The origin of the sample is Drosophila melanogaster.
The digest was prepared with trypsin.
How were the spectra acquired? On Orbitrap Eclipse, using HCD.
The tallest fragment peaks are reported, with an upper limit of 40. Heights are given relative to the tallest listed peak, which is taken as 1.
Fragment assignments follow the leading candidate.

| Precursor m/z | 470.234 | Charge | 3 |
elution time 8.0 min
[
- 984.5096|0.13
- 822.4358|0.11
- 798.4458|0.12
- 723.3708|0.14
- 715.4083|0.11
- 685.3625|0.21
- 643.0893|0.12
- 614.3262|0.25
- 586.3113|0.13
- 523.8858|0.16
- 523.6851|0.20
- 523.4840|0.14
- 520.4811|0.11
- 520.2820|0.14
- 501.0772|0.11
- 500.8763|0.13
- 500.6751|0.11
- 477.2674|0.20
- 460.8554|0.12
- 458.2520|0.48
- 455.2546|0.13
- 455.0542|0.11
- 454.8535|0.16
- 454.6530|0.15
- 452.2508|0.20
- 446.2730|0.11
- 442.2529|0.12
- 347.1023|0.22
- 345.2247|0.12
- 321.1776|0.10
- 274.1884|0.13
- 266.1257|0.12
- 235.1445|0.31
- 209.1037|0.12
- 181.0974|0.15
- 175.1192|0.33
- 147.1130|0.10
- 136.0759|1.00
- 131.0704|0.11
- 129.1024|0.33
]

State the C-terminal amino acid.
Residue: arginine (R).

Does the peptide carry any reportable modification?
No modification to report.

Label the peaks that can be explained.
[(136.0759, "imm(Y)"), (175.1192, "y1"), (458.2520, "y3"), (586.3113, "y4"), (723.3708, "y5"), (822.4358, "y6")]

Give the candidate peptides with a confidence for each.
1. TGYHQVHQPWR [confident]

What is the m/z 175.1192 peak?
m/z 175.1192 is due to y1, that is, the last residue (R), charge 1+.

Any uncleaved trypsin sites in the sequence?
None.

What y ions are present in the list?
y1, y3, y4, y5 and y6.

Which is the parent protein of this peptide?
Vitellogenin-2 (Yp2, P02844), residues 421 to 431 (other genes whose proteins hold it: 1).